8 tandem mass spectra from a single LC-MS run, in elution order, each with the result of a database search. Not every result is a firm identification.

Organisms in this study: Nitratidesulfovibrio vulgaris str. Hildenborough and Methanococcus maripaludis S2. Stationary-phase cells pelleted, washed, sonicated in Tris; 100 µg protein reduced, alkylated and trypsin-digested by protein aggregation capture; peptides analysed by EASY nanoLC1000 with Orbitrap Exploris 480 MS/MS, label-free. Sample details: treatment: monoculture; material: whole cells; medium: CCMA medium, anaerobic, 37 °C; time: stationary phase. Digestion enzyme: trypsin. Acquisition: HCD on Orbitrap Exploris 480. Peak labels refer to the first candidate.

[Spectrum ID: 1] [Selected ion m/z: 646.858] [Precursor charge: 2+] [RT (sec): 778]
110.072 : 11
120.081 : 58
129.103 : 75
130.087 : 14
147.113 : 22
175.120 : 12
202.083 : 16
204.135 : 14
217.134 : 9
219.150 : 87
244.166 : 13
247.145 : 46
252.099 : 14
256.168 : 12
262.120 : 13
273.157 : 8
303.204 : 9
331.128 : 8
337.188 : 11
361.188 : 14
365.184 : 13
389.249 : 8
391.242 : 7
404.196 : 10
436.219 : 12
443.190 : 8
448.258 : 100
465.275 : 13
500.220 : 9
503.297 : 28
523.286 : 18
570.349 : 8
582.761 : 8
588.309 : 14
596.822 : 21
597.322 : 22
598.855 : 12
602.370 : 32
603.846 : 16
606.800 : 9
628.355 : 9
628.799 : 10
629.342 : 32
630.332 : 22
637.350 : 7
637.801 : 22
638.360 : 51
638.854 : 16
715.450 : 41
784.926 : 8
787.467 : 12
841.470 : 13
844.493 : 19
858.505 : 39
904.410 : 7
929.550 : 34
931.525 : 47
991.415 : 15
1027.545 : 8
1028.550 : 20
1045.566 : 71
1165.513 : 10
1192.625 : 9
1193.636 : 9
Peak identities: 120.081 immonium F, 129.103 y1-H2O, 130.087 y1-NH3, 147.113 y1, 202.083 internal NS, 219.150 a2, 247.145 b2, 262.120 internal FN, 331.128 internal NSE, 361.188 b3, 389.249 y3, 503.297 y4, 523.286 y9++, 588.309 y10-NH3++, 596.822 y10++, 597.322 y10++ 13C, 602.370 y5, 637.350 precursor-H2O++, 715.450 y6, 844.493 y7, 931.525 y8, 1027.545 y9-H2O, 1028.550 y9-NH3, 1045.566 y9, 1192.625 y10, 1193.636 y10 13C
Candidate peptides:
  VFNSEIVNNKK via the M+1 peak 99%
Elemental formula: C57H94N16O18
Cleavages seen: 9 of 10
Protein match: Small-conductance mechanosensitive channel (MMP0534, Q6LZT9)

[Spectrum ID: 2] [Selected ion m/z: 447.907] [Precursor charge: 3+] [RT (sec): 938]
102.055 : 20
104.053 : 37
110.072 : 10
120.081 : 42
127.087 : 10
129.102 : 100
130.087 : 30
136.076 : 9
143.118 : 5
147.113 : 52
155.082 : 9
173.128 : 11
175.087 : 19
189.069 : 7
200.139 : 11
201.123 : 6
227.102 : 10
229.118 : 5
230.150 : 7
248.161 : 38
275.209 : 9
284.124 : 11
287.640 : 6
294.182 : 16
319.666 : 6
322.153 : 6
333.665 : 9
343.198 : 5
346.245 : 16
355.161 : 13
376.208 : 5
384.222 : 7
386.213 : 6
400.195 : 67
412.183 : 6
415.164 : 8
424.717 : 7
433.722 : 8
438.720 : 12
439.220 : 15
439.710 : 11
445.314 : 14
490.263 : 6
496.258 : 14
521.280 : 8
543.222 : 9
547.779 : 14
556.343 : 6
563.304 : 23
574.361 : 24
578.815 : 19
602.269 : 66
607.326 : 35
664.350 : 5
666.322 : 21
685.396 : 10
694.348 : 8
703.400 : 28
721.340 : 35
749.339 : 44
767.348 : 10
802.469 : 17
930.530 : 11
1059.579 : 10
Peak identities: 110.072 immonium H, 129.102 y1-H2O, 130.087 y1-NH3, 147.113 y1, 230.150 y2-H2O, 248.161 y2, 284.124 b3-NH3, 333.665 b6++, 424.717 b8-H2O++, 433.722 b8++, 490.263 b9++, 521.280 y9++, 547.779 b10++, 563.304 y5, 666.322 b6
Candidate peptides:
  N[+0.9840]GKIDHISIDTK 95%
Elemental formula: C57H96N16O21
Cleavages seen: 7 of 11
Protein match: CBS domain Related protein (MMP0420, Q6M051)

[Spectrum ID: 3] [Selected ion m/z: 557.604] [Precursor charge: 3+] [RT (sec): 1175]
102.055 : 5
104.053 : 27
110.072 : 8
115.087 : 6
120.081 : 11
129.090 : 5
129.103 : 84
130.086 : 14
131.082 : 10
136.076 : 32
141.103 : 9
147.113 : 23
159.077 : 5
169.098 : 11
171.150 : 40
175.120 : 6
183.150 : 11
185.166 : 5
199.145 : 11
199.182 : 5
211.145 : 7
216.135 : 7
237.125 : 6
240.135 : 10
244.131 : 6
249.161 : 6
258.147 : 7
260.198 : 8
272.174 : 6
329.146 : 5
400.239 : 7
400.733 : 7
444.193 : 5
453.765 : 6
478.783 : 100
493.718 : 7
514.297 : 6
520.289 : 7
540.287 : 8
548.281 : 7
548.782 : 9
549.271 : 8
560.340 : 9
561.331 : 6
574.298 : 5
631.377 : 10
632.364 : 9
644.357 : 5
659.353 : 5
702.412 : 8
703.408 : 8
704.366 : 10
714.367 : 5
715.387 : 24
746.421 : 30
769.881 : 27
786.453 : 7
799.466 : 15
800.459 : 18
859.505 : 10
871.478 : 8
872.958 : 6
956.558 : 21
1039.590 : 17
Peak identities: 102.055 immonium E, 104.053 immonium M, 129.103 y1-H2O, 130.086 y1-NH3, 136.076 immonium Y, 147.113 y1, 258.147 y2-H2O, 704.366 y5, 769.881 y12++
Candidate peptides:
  MGEDYKNKWLEEK via the M+1 peak 70%

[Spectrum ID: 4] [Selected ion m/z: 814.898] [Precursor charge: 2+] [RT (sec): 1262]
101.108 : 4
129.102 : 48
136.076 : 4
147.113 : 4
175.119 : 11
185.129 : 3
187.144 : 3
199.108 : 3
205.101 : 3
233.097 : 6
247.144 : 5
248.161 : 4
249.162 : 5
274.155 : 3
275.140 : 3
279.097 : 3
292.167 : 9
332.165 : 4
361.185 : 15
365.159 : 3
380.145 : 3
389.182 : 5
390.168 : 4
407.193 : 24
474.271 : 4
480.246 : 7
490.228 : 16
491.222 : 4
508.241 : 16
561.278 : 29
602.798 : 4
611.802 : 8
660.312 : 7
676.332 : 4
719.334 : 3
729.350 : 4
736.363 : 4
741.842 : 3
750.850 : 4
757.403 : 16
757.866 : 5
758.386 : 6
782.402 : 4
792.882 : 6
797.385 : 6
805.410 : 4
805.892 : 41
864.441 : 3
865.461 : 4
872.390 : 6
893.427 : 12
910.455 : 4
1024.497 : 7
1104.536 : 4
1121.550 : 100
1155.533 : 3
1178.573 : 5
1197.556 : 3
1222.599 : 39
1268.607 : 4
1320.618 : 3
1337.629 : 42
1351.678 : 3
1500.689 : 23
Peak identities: 101.108 a1, 136.076 immonium Y, 175.119 y1, 199.108 internal TP, 274.155 b2-H2O, 275.140 b2-NH3, 279.097 internal YD, 292.167 b2, 361.185 y3, 365.159 internal PNH[+15.9949], 380.145 internal YDT, 389.182 b3-H2O, 390.168 b3-NH3, 407.193 b3, 474.271 y4, 480.246 a4, 490.228 b4-H2O, 508.241 b4, 561.278 y9++, 602.798 y10-H2O++, 611.802 y10++, 660.312 y11-H2O++, 719.334 b6, 741.842 y12-H2O++, 750.850 y12++, 757.403 y6, 805.892 precursor-H2O++, 872.390 b7, 893.427 y7-NH3, 910.455 y7, 1024.497 y8, 1121.550 y9, 1155.533 b9, 1222.599 y10, 1268.607 b10, 1337.629 y11, 1500.689 y12
Candidate peptides:
  KYDTPNH[+15.9949]PWIGER 75%

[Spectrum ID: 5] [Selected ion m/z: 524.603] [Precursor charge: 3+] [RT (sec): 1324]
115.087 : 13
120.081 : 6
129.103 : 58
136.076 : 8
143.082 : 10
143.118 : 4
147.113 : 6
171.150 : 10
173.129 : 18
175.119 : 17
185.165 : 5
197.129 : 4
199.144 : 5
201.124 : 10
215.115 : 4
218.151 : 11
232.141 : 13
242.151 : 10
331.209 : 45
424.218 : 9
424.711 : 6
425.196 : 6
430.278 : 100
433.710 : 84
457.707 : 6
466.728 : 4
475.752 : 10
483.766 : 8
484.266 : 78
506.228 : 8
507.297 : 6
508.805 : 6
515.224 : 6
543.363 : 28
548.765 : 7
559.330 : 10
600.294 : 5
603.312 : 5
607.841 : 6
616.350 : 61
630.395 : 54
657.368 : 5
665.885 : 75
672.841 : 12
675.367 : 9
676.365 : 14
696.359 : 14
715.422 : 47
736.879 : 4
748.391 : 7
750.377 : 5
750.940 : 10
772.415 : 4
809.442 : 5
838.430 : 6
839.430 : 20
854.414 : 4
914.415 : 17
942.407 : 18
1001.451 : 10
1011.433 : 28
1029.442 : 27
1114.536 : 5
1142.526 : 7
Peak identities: 175.119 y1, 201.124 a2, 215.115 y2-NH3, 232.141 y2, 331.209 y3, 430.278 y4, 515.224 b10++, 543.363 y5, 630.395 y6, 914.415 a9, 942.407 b9, 1001.451 a10, 1011.433 b10-H2O, 1029.442 b10, 1114.536 a11, 1142.526 b11
Candidate peptides:
  LDRN[-17.0265]TGNGMSIVVGR 20%
  LDRNTGN[-17.0265]GMSIVVGR 20%
The peaks do not settle the modification site.

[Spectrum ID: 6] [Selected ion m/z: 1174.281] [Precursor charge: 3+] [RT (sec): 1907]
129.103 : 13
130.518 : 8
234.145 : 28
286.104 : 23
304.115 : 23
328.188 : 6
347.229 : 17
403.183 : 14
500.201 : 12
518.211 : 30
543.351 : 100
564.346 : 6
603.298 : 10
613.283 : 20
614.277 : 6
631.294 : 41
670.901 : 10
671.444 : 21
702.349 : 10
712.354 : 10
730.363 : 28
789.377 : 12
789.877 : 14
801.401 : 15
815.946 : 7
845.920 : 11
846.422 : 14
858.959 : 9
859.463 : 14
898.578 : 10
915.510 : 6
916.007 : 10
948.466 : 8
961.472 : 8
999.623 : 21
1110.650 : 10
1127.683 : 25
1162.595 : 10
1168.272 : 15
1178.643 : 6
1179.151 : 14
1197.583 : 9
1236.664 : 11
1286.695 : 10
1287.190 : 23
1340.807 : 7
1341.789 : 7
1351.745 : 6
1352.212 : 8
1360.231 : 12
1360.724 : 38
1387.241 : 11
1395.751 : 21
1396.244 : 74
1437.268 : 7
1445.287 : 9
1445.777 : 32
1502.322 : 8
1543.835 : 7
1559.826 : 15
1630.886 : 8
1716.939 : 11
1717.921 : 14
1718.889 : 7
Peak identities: 129.103 y1-H2O, 234.145 y2, 286.104 b3-H2O, 304.115 b3, 328.188 internal VDL, 347.229 y3, 403.183 b4, 500.201 b5-H2O, 518.211 b5, 543.351 y5, 564.346 y10++, 603.298 a6, 613.283 b6-H2O, 631.294 b6, 671.444 y6, 712.354 b7-H2O, 730.363 b7, 789.377 b15++, 789.877 b15++ 13C, 801.401 b8, 815.946 y15++, 845.920 b16++, 846.422 b16++ 13C, 859.463 y16++, 898.578 y8, 916.007 y17++, 948.466 b9, 999.623 y9, 1110.650 y10-NH3, 1127.683 y10, 1168.272 precursor-H2O+++, 1179.151 y22++, 1197.583 b23++, 1236.664 y23++, 1287.190 y24++, 1341.789 y12, 1352.212 y25-NH3++, 1360.724 y25++, 1387.241 y26-H2O++, 1396.244 y26++, 1437.268 y27-NH3++, 1445.777 y27++, 1502.322 y28++, 1543.835 y14, 1559.826 y29++, 1630.886 y15, 1717.921 y16
Candidate peptides:
  SSEVDLVAFTDKNGNIISSSDN[+0.9840]VQTNLKPVISK 60%
  SSEVDLVAFTDKN[+0.9840]GNIISSSDNVQTNLKPVISK 10%
The peaks do not settle the modification site.

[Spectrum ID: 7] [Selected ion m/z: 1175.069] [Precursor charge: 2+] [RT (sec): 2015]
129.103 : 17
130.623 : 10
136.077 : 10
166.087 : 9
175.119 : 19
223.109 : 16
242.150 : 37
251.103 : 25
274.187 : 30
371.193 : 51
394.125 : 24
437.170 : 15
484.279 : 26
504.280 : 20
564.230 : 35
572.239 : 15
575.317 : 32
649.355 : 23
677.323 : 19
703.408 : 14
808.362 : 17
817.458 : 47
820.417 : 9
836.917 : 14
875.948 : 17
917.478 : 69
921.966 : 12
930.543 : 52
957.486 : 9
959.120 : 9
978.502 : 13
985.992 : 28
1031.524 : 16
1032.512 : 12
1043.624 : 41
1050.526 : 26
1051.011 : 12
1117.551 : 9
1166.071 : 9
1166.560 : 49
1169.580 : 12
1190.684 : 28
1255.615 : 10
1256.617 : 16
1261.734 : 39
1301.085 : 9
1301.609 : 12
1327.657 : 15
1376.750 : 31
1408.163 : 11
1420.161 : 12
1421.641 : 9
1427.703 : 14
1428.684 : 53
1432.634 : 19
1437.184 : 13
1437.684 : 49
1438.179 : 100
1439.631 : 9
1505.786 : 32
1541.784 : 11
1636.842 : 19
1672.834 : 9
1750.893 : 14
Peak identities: 129.103 y1-H2O, 136.077 immonium Y, 251.103 a2, 394.125 b3, 564.230 b5, 677.323 b6, 808.362 b7, 820.417 y7, 836.917 y15++, 917.478 y8, 921.966 y17++, 978.502 y18++, 1032.512 y9, 1117.551 y20++, 1166.071 precursor-H2O++, 1166.560 precursor-NH3++, 1169.580 y10, 1256.617 y11, 1327.657 y12, 1428.684 y13, 1432.634 b13, 1541.784 y14, 1672.834 y15
Candidate peptides:
  DYDLGIMITASHN[+0.9840]PPEYNGIK 90%
Elemental formula: C104H157N25O35S
Cleavages seen: 13 of 20
Protein match: Phosphoglucosamine mutase (glmM, Q6LYB4)

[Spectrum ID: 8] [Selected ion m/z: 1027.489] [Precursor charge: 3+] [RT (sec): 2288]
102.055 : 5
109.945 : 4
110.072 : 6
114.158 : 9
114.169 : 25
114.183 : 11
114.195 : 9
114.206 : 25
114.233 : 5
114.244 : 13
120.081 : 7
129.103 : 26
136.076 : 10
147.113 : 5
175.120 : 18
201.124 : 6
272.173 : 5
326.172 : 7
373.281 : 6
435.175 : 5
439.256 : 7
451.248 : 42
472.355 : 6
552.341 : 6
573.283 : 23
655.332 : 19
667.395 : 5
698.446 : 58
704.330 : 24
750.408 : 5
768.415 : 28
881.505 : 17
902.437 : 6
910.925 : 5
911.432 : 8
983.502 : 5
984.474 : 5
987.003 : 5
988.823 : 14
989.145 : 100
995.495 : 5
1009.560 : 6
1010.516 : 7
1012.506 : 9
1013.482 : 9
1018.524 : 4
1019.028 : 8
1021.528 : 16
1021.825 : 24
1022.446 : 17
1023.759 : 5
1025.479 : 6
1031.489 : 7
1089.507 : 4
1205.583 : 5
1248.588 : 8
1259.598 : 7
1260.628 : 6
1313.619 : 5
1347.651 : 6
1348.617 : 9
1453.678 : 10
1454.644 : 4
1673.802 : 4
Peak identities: 102.055 immonium E, 120.081 immonium F, 175.120 y1, 201.124 a2, 451.248 y7++, 573.283 y9++, 704.330 y11++, 902.437 b8, 910.925 y15++, 911.432 y15++ 13C, 1013.482 b9-H2O, 1031.489 b9, 1089.507 y18++, 1259.598 b11
Candidate peptides:
  DLRAESMVEVEIQGDFDEDQRELAER via the M+1 peak 85%
Elemental formula: C127H203N37O50S
Cleavages seen: 7 of 25
Protein match: CBS domain-containing protein (MMP1016, Q6LYH5)